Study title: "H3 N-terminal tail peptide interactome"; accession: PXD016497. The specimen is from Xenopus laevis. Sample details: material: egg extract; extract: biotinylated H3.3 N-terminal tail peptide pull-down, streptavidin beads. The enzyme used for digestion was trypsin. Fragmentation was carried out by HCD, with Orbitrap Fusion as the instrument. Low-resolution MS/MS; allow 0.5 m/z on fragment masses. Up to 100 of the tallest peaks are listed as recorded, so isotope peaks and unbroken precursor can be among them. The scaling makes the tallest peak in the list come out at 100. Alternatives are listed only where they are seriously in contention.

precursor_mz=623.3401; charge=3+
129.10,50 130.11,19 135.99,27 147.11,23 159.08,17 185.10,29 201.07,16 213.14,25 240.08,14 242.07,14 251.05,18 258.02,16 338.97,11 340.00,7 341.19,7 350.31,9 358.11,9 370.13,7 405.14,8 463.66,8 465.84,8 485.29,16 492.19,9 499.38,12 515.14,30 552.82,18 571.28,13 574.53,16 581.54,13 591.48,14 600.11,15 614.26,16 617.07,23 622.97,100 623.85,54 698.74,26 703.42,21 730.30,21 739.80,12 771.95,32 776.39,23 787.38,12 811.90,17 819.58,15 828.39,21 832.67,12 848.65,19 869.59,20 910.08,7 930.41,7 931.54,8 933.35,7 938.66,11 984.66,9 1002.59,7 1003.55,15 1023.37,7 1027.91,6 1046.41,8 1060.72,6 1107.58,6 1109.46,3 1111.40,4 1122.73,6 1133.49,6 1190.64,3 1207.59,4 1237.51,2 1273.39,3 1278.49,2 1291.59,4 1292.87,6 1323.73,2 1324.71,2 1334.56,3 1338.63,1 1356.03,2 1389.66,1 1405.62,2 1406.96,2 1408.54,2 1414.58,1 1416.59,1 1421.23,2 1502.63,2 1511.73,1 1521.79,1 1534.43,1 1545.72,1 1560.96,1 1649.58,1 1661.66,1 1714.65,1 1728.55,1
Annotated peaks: 147.11 y1, 617.07 y5, 730.30 y6, 930.41 y8, 465.84 y8^2+, 1190.64 y10, 1291.59 y11, 1405.62 y12, 703.42 y12^2+, 771.95 y13^2+, 515.14 y13^3+, 828.39 y14^2+, 552.82 y14^3+, 213.14 b2, 405.14 b7^2+, 938.66 b8, 574.53 b15^3+, 129.10 y1-H2O, 600.11 y5-NH3, 185.10 a2
Top candidate: IVLHNTMESLLQRGEK
ID confidence: very high, 99%
Next best: -
Modified residues: none
Calculated mass: 1866.9986 Da
Precursor mass error: -0.1 ppm
Share of listed intensity explained: 33%
Backbone bonds with an ion: 10 of 15
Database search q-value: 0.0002
From protein: Synaptobrevin homolog YKT6-B (ykt6-b, Q32N70)
Residues: 151-166
Organism: Xenopus laevis
Neutral mass: 1866.998 Da
Stretches of unproven order: I1-V2, S9-L10, Q12-E15